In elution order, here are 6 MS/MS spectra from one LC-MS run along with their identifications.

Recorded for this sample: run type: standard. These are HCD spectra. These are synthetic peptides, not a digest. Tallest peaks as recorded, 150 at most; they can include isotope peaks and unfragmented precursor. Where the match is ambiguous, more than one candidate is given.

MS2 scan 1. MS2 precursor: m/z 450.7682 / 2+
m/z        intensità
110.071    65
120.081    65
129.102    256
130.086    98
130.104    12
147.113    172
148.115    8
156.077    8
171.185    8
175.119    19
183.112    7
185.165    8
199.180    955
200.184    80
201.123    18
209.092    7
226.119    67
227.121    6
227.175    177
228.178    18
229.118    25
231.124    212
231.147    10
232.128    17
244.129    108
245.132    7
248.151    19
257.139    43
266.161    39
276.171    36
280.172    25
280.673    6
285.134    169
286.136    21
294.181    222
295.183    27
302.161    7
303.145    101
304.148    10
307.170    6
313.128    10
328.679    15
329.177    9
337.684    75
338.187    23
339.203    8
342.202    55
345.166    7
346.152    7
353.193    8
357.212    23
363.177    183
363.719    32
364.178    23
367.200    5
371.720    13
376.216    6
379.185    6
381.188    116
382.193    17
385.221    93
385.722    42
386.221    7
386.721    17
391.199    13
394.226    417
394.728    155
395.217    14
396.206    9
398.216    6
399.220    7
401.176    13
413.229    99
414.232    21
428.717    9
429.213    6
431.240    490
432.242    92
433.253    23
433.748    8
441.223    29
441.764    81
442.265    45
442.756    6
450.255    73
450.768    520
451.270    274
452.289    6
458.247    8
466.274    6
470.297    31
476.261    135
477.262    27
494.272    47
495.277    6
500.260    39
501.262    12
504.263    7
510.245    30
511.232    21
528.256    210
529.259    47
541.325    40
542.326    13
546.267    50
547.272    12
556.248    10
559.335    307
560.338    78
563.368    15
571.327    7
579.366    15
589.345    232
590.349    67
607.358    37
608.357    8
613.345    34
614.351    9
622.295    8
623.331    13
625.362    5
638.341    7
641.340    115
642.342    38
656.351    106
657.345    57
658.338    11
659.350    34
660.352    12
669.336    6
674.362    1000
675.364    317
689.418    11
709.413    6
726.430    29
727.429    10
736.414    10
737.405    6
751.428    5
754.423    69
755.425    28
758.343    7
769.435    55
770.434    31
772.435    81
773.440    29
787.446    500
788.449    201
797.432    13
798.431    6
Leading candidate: LLDKHFK (confident, 99%)
Calculated monoisotopic mass: 899.5229 Da
Neutral mass: 899.522 Da
Identified fragments: 147.11 is y1, 294.18 is y2, 431.24 is y3, 559.34 is y4, 280.17 is y4++, 674.36 is y5, 337.68 is y5++, 787.45 is y6, 394.23 is y6++, 227.18 is b2, 342.20 is b3, 470.30 is b4, 607.36 is b5, 754.42 is b6, 129.10 is y1-H2O, 130.09 is y1-NH3, 276.17 is y2-H2O, 413.23 is y3-H2O, 541.33 is y4-H2O, 656.35 is y5-H2O, 328.68 is y5-H2O++, 769.44 is y6-H2O, 385.22 is y6-H2O++, 589.35 is b5-H2O, 736.41 is b6-H2O, 199.18 is a2, 726.43 is a6, 441.76 is p-H2O++, 450.77 is p++, 201.12 is internal LD-CO, 229.12 is internal LD, 244.13 is internal DK, 257.14 is internal HF-CO, 266.16 is internal KH, 285.13 is internal HF, 357.21 is internal LDK, 381.19 is internal DKH, 494.27 is internal LDKH, 528.26 is internal DKHF, 110.07 is imm H, 120.08 is imm F, 130.10 is y1-H2O iso1, 148.12 is y1 iso1, 200.18 is a2 iso1, 228.18 is b2 iso1, 245.13 is internal DK iso1, 280.67 is y4++ iso1, 286.14 is internal HF iso1, 295.18 is y2 iso1, 338.19 is y5++ iso1, 382.19 is internal DKH iso1, 385.72 is y6-H2O++ iso1, 386.22 is y6-H2O++ iso2, 394.73 is y6++ iso1, 414.23 is y3-H2O iso1, 432.24 is y3 iso1, 442.27 is p-H2O++ iso1, 451.27 is p++ iso1, 495.28 is internal LDKH iso1, 529.26 is internal DKHF iso1, 542.33 is y4-H2O iso1, 560.34 is y4 iso1, 590.35 is b5-H2O iso1, 608.36 is b5 iso1, 675.36 is y5 iso1, 727.43 is a6 iso1, 755.43 is b6 iso1, 770.43 is y6-H2O iso1, 788.45 is y6 iso1

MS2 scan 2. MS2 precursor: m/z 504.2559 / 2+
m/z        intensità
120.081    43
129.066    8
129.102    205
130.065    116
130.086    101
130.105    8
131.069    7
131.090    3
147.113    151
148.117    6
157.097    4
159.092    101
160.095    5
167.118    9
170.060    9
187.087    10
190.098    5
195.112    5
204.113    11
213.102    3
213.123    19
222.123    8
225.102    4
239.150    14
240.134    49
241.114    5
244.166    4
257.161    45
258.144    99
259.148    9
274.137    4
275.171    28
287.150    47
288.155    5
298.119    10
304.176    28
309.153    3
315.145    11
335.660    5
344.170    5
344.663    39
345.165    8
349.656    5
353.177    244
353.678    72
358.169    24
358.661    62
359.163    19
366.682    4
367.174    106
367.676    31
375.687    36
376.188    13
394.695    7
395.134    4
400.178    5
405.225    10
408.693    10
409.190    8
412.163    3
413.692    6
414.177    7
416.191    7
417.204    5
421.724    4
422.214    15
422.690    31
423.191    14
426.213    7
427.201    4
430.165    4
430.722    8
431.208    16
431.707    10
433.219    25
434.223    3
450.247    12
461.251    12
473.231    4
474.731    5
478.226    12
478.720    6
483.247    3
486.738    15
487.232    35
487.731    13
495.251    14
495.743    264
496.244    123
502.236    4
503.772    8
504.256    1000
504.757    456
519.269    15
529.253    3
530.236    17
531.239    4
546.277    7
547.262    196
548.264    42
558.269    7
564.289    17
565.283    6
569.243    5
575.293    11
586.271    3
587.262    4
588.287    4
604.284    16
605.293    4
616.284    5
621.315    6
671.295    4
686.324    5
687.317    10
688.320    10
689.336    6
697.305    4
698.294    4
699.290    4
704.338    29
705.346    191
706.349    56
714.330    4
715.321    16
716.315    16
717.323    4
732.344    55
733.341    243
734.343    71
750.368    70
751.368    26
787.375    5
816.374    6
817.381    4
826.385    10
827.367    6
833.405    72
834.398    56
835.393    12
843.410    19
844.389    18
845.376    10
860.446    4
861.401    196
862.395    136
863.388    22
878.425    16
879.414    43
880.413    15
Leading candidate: FRENWQK (confident, 99%)
Calculated monoisotopic mass: 1006.4985 Da
Neutral mass: 1006.497 Da
Identified fragments: 147.11 is y1, 275.17 is y2, 461.25 is y3, 575.29 is y4, 704.34 is y5, 860.45 is y6, 430.72 is y6++, 304.18 is b2, 433.22 is b3, 547.26 is b4, 274.14 is b4++, 733.34 is b5, 367.17 is b5++, 861.40 is b6, 431.21 is b6++, 129.10 is y1-H2O, 130.09 is y1-NH3, 257.16 is y2-H2O, 258.14 is y2-NH3, 558.27 is y4-NH3, 686.32 is y5-H2O, 843.41 is y6-NH3, 422.21 is y6-NH3++, 287.15 is b2-NH3, 416.19 is b3-NH3, 529.25 is b4-H2O, 530.24 is b4-NH3, 716.32 is b5-NH3, 358.17 is b5-H2O++, 358.66 is b5-NH3++, 422.69 is b6-NH3++, 405.23 is a3, 519.27 is a4, 705.35 is a5, 833.41 is a6, 495.25 is p-H2O++, 495.74 is p-NH3++, 504.26 is p++, 315.15 is internal WQ, 586.27 is internal RENW, 120.08 is imm F, 159.09 is imm W, 130.11 is y1-H2O iso1, 131.09 is y1-NH3 iso1, 148.12 is y1 iso1, 160.10 is imm W iso1, 259.15 is y2-NH3 iso1, 288.16 is b2-NH3 iso1, 359.16 is b5-NH3++ iso1, 367.68 is b5++ iso1, 423.19 is b6-NH3++ iso1, 431.71 is b6++ iso1, 434.22 is b3 iso1, 496.24 is p-NH3++ iso1, 504.76 is p++ iso1, 531.24 is b4-NH3 iso1, 548.26 is b4 iso1, 706.35 is a5 iso1, 717.32 is b5-NH3 iso1, 734.34 is b5 iso1

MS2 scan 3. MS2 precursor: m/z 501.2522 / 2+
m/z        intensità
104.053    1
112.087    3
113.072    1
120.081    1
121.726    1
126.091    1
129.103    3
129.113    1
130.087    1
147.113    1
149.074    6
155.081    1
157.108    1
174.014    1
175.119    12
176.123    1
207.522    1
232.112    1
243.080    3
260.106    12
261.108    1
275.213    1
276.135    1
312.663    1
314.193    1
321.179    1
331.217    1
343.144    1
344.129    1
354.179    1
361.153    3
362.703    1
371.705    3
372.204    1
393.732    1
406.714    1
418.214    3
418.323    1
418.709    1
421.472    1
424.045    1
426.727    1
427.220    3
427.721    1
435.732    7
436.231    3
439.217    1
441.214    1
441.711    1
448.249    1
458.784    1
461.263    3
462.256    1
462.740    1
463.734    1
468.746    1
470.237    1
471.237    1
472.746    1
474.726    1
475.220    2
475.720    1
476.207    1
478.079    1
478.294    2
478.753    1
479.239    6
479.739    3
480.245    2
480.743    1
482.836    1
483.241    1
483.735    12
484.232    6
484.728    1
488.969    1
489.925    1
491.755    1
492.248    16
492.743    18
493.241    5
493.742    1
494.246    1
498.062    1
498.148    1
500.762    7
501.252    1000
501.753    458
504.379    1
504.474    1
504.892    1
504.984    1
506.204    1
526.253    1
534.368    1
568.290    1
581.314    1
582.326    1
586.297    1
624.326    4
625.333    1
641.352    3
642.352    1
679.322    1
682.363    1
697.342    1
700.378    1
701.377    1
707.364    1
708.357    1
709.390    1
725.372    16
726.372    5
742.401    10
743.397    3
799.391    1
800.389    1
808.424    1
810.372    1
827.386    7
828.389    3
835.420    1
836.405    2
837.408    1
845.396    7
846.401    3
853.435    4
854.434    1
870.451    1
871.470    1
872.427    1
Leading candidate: MQTYFRR (confident, 99%)
Calculated monoisotopic mass: 1000.4913 Da
Neutral mass: 1000.490 Da
Identified fragments: 175.12 is y1, 331.22 is y2, 641.35 is y4, 321.18 is y4++, 742.40 is y5, 371.71 is y5++, 870.45 is y6, 435.73 is y6++, 260.11 is b2, 361.15 is b3, 827.39 is b6, 157.11 is y1-H2O, 314.19 is y2-NH3, 461.26 is y3-NH3, 624.33 is y4-NH3, 312.66 is y4-NH3++, 725.37 is y5-NH3, 853.44 is y6-NH3, 426.73 is y6-H2O++, 427.22 is y6-NH3++, 243.08 is b2-NH3, 343.14 is b3-H2O, 344.13 is b3-NH3, 506.20 is b4-H2O, 232.11 is a2, 799.39 is a6, 492.25 is p-H2O++, 492.74 is p-NH3++, 501.25 is p++, 568.29 is internal TYFR, 104.05 is imm M, 112.09 is imm R-NH3, 120.08 is imm F, 129.11 is imm R, 176.12 is y1 iso1, 261.11 is b2 iso1, 372.20 is y5++ iso1, 427.72 is y6-NH3++ iso1, 436.23 is y6++ iso1, 493.24 is p-NH3++ iso1, 493.74 is p-NH3++ iso2, 494.25 is p-NH3++ iso3, 501.75 is p++ iso1, 625.33 is y4-NH3 iso1, 642.35 is y4 iso1, 726.37 is y5-NH3 iso1, 800.39 is a6 iso1, 828.39 is b6 iso1, 854.43 is y6-NH3 iso1

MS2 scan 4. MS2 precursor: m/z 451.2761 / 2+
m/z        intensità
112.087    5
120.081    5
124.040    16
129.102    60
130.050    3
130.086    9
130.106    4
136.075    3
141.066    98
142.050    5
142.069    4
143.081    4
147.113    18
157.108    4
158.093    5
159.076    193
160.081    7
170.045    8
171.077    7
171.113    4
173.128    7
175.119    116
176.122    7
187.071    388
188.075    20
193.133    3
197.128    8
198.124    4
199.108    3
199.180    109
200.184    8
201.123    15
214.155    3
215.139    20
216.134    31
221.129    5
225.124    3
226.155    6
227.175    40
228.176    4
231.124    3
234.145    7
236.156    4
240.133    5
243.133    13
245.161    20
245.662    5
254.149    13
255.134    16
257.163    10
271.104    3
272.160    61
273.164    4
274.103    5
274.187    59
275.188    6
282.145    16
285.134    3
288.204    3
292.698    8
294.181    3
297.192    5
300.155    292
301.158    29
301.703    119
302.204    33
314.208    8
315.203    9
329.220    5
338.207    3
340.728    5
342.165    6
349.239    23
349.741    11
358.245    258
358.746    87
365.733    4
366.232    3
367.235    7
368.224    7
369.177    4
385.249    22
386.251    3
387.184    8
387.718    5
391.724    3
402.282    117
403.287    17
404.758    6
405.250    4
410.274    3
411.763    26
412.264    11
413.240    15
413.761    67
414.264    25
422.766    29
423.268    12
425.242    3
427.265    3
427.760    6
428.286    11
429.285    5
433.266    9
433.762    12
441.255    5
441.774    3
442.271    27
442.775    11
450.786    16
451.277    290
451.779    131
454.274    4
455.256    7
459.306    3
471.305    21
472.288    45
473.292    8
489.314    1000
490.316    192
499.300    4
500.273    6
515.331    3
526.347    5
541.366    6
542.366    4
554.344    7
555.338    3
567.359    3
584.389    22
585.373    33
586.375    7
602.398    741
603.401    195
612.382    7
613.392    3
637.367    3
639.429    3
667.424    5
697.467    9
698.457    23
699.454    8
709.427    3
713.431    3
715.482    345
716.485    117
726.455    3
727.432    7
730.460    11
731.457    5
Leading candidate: GELLSKVR (confident, 99%)
Calculated monoisotopic mass: 900.5393 Da
Neutral mass: 900.538 Da
Identified fragments: 175.12 is y1, 274.19 is y2, 402.28 is y3, 489.31 is y4, 245.16 is y4++, 602.40 is y5, 301.70 is y5++, 715.48 is y6, 358.25 is y6++, 422.77 is y7++, 187.07 is b2, 300.16 is b3, 413.24 is b4, 500.27 is b5, 727.43 is b7, 157.11 is y1-H2O, 158.09 is y1-NH3, 257.16 is y2-NH3, 471.31 is y4-H2O, 472.29 is y4-NH3, 236.16 is y4-H2O++, 584.39 is y5-H2O, 585.37 is y5-NH3, 292.70 is y5-H2O++, 697.47 is y6-H2O, 698.46 is y6-NH3, 349.24 is y6-H2O++, 413.76 is y7-H2O++, 282.15 is b3-H2O, 709.43 is b7-H2O, 159.08 is a2, 272.16 is a3, 442.27 is p-H2O++, 451.28 is p++, 173.13 is internal LS-CO, 198.12 is internal SK-H2O, 199.18 is internal LL-CO, 201.12 is internal LS, 215.14 is internal EL-CO, 216.13 is internal SK, 225.12 is internal EL-H2O, 227.18 is internal LL, 243.13 is internal EL, 297.19 is internal SKV-H2O, 314.21 is internal LLS, 315.20 is internal SKV, 329.22 is internal LSK, 428.29 is internal LSKV, 112.09 is imm R-NH3, 160.08 is a2 iso1, 176.12 is y1 iso1, 188.08 is b2 iso1, 200.18 is internal LL-CO iso1, 228.18 is internal LL iso1, 245.66 is y4++ iso1, 273.16 is a3 iso1, 275.19 is y2 iso1, 301.16 is b3 iso1, 302.20 is y5++ iso1, 349.74 is y6-H2O++ iso1, 358.75 is y6++ iso1, 403.29 is y3 iso1, 414.26 is y7-H2O++ iso1, 423.27 is y7++ iso1, 442.78 is p-H2O++ iso1, 451.78 is p++ iso1, 473.29 is y4-NH3 iso1, 490.32 is y4 iso1, 586.38 is y5-NH3 iso1, 603.40 is y5 iso1, 716.49 is y6 iso1

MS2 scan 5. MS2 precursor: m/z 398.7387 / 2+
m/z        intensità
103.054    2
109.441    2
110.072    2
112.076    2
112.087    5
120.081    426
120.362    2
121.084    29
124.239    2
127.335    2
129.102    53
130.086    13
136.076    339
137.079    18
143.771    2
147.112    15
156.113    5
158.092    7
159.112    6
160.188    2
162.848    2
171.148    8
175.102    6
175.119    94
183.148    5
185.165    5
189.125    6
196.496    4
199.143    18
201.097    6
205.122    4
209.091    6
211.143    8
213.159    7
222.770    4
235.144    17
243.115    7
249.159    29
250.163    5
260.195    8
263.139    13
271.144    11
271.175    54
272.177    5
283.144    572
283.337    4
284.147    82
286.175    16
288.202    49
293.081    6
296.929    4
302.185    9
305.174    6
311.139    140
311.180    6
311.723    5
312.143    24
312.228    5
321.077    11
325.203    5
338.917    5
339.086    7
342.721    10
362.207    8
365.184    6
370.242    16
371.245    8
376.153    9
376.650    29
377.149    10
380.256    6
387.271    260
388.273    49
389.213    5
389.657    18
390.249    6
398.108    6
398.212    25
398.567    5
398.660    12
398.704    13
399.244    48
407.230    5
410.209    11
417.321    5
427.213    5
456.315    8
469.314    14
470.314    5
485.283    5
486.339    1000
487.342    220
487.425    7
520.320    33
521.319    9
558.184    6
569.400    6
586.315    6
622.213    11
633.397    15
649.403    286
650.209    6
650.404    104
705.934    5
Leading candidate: FYVVIR (confident, 99%)
Calculated monoisotopic mass: 795.4643 Da
Neutral mass: 795.463 Da
Identified fragments: 175.12 is y1, 288.20 is y2, 387.27 is y3, 486.34 is y4, 649.40 is y5, 325.20 is y5++, 311.14 is b2, 410.21 is b3, 158.09 is y1-NH3, 271.18 is y2-NH3, 370.24 is y3-NH3, 469.31 is y4-NH3, 283.14 is a2, 171.15 is internal VV-CO, 185.17 is internal VI-CO, 199.14 is internal VV, 213.16 is internal VI, 235.14 is internal YV-CO, 263.14 is internal YV, 312.23 is internal VVI, 362.21 is internal YVV, 112.09 is imm R-NH3, 120.08 is imm F, 136.08 is imm Y, 121.08 is imm F iso1, 137.08 is imm Y iso1, 272.18 is y2-NH3 iso1, 284.15 is a2 iso1, 312.14 is b2 iso1, 371.25 is y3-NH3 iso1, 388.27 is y3 iso1, 470.31 is y4-NH3 iso1, 487.34 is y4 iso1, 650.40 is y5 iso1

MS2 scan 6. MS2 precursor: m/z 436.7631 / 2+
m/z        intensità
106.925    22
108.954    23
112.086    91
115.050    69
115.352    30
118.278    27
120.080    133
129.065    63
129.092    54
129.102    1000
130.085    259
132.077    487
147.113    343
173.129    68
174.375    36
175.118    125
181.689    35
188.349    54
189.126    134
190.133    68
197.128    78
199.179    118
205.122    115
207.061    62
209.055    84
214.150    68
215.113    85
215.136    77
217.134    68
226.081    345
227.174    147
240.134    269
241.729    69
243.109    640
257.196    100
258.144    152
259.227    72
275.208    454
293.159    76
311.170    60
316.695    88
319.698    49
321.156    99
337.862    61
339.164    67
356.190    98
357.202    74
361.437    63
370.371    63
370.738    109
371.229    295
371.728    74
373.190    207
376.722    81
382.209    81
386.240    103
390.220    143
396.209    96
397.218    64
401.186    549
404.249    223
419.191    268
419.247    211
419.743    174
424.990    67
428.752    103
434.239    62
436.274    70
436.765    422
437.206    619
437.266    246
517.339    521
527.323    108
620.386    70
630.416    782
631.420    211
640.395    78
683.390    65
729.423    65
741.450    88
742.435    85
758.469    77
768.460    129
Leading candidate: NQILEKK (confident, 99%)
Calculated monoisotopic mass: 871.5127 Da
Neutral mass: 871.512 Da
Identified fragments: 147.11 is y1, 275.21 is y2, 404.25 is y3, 517.34 is y4, 630.42 is y5, 758.47 is y6, 243.11 is b2, 356.19 is b3, 129.10 is y1-H2O, 130.09 is y1-NH3, 257.20 is y2-H2O, 386.24 is y3-H2O, 741.45 is y6-NH3, 370.74 is y6-H2O++, 371.23 is y6-NH3++, 226.08 is b2-NH3, 339.16 is b3-NH3, 215.11 is a2, 436.77 is p++, 371.73 is y6-NH3++ iso1, 437.27 is p++ iso1, 631.42 is y5 iso1